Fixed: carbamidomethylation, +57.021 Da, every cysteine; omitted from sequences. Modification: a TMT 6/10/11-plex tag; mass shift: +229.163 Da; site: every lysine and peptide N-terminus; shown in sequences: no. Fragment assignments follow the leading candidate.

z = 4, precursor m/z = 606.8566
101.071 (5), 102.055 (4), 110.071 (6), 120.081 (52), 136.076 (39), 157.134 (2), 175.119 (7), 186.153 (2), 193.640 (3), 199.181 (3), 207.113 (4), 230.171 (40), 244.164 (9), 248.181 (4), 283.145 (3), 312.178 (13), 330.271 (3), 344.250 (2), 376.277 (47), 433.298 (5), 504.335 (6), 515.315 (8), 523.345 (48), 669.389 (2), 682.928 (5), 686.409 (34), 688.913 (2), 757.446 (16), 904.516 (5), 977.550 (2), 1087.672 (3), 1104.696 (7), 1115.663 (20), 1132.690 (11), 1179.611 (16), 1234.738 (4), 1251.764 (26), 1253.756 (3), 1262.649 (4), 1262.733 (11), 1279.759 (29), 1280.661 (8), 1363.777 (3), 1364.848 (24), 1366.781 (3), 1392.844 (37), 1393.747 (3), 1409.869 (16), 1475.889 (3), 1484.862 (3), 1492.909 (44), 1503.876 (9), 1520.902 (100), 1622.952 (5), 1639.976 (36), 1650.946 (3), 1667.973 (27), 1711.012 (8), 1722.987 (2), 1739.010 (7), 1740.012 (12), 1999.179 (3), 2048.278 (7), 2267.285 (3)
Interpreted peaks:
376.28,y1+
523.35,y2+
686.41,y3+
757.45,y4+
904.52,y5+
193.64,b1++
515.32,b2+
1132.69,b5+
1279.76,b6+
1392.84,b7+
1520.90,b8+
1667.97,b9+
1739.01,b10+
669.39,y3-NH3+
1115.66,b5-NH3+
1262.73,b6-NH3+
1503.88,b8-NH3+
1650.95,b9-NH3+
1104.70,a5+
1251.76,a6+
1364.85,a7+
1492.91,a8+
1639.98,a9+
1711.01,a10+
101.07,Q immonium
102.06,E immonium
120.08,F immonium
136.08,Y immonium
230.17,tag ion
1740.01,b10+ M+1
Candidate sequences:
- REPYKFLQFAYFK, 99%
Modified residues: only the fixed ones; Matched intensity: 81%; Backbone bonds with an ion: 10 of 12; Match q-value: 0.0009; Observed mass: 2423.397 Da

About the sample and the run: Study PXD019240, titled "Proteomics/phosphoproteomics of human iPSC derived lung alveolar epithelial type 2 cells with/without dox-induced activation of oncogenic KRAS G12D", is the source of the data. Derived from Homo sapiens. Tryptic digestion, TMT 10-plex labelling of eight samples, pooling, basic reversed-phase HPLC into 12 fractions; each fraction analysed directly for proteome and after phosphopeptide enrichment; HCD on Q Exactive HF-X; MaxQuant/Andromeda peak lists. Sample conditions: strain: iPSC line with NKX2-1 GFP and SFTPC tdTomato reporters; material: iPSC-derived alveolar epithelial type 2 cells; genotype: doxycycline-inducible KRAS G12D in AAVS1; extract: whole proteome; tmt mix: doxycycline vs vehicle. Protease: trypsin. Analysis was carried out on Q Exactive HF-X. Note that fragments of known charge are reported as if singly charged.